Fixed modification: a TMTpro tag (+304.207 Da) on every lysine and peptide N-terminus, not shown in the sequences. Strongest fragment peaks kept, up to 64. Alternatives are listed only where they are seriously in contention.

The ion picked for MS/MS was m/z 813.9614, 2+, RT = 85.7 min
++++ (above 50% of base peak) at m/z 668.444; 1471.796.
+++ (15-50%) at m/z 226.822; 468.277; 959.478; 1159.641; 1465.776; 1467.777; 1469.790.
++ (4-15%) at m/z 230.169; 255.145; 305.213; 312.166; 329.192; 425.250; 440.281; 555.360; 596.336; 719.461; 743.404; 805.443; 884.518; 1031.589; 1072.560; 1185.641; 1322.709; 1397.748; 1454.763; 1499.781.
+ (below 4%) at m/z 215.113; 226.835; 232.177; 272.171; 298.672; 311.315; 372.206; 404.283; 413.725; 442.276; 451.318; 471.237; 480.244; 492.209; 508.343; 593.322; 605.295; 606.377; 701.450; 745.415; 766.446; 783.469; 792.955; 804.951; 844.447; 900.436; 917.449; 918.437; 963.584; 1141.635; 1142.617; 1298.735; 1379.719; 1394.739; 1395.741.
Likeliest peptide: YQFTDILLGPR (confidence 0.99)
Molecular formula: C70[13C]7H120N16[15N]2O20
Monoisotopic mass: 1625.9102 Da
Error: -1.2 ppm
Matched intensity: 44%
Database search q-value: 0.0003
Order not shown by the fragments: P10-R11
Peaks accounted for: y6 at 668.444 | b5 at 959.478 | b1 at 468.277 | y10 at 1159.641 | b2 at 596.336 | b6 at 1072.560 | y3-NH3 at 312.166 | y9 at 1031.589 | b7 at 1185.641 | y2-NH3 at 255.145 | a1 at 440.281 | y3 at 329.192 | y8 at 884.518 | b3 at 743.404 | tag ion at 305.213 | y4-NH3 at 425.250 | parent-NH3(2+) at 805.443 | y5 at 555.360 | y7 at 783.469 | y10-NH3 at 1142.617 | y4 at 442.276 | b8 at 1298.735 | y2 at 272.171 | y10-H2O at 1141.635 | y7-NH3 at 766.446 | b4 at 844.447 | parent-H2O(2+) at 804.951 | int. QFTD at 492.209

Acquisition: The digesting enzyme was trypsin. The peptides were measured on Orbitrap Fusion Lumos.